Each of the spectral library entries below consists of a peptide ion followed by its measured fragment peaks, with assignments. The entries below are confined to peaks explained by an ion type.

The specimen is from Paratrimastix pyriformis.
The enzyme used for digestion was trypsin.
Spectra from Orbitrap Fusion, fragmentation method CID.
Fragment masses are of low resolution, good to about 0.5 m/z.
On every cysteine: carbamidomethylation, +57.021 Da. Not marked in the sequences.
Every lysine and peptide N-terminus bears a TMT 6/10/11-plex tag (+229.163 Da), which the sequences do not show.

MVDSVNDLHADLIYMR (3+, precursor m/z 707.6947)
306.2 59 [y2+]
361.2 49 [b1+]
460.3 60 [b2+]
469.2 201 [y3+]
470.2 45 [y3+ 13C]
495.9 118 [b7++]
509.7 431 [y8++]
566.6 719 [y9++]
575.3 396 [b3+]
576.3 105 [b3+ 13C]
582.3 153 [y4+]
583.3 62 [y4+ 13C]
621.0 862 [b9++]
656.6 422 [b10++]
662.2 198 [b4+]
663.2 58 [b4+ 13C]
680.8 68 [y11++]
695.4 382 [y5+]
701.9 106 [prec-H2O+++]
713.9 131 [b11++]
743.4 56 [b5-H2O+]
744.4 35 [b5-H2O+ 13C]
761.4 285 [b5+]
762.5 124 [b5+ 13C]
770.4 210 [b12++]
774.0 312 [y13++]
810.5 553 [y6+]
811.5 232 [y6+ 13C]
827.4 105 [b13++]
875.5 85 [b6+]
876.4 39 [b6+ 13C]
881.4 999 [y7+]
882.6 616 [y7+ 13C]
908.8 123 [b14++]
973.8 142 [b15++]
990.5 825 [b7+]
991.5 489 [b7+ 13C]
1018.5 415 [y8+]
1103.6 544 [b8+]
1104.7 400 [b8+ 13C]
1131.7 42 [y9+]
Confidence in the match: confident